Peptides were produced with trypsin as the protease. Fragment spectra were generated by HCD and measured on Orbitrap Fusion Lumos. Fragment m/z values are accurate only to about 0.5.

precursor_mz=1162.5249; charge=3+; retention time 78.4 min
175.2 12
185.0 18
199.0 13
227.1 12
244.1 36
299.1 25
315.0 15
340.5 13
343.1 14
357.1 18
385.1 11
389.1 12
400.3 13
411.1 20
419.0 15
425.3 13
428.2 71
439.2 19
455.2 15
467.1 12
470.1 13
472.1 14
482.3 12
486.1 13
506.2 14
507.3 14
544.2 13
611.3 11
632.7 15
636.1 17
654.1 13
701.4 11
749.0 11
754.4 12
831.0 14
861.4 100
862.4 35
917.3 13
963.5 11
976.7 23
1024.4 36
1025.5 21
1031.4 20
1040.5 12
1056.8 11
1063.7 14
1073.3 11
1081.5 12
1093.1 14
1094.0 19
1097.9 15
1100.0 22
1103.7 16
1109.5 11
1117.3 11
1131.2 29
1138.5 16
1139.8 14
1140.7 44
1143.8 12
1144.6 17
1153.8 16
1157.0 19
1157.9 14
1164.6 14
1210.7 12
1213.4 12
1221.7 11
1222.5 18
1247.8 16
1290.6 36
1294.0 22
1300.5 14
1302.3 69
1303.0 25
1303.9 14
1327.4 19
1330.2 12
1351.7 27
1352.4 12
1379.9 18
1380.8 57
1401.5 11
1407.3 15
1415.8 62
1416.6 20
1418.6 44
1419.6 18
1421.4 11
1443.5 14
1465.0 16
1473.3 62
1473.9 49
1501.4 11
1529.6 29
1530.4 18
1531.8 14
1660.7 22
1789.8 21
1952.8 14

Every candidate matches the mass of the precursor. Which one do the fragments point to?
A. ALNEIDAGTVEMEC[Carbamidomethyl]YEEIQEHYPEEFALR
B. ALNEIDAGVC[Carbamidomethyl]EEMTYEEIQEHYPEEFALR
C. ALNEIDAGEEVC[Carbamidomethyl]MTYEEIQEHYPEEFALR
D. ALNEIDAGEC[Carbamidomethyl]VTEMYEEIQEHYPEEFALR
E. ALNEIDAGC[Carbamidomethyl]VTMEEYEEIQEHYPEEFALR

(B)
Matches (b and y ions) = 21 for A, 24 for B, 22 for C, 22 for D and 22 for E.

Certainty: 99%
What each peak is: 185.0 is b(2); 299.1 is b(3); 411.1 is b(4)-NH3; 428.2 is b(4); 506.2 is y(4); 831.0 is y(13)++; 861.4 is y(7); 862.4 is y(7) M+1; 1024.4 is y(8); 1025.5 is y(8) M+1; 1093.1 is y(17)++; 1222.5 is y(19)++ or b(21)-H2O++; 1290.6 is y(10); 1302.3 is y(20)++; 1351.7 is y(21)++; 1401.5 is y(11)-NH3; 1415.8 is y(23)++; 1418.6 is y(11); 1419.6 is y(11) M+1; 1473.3 is y(24)++; 1529.6 is y(25)++; 1531.8 is y(12); 1660.7 is y(13); 1789.8 is y(14); 1952.8 is y(15)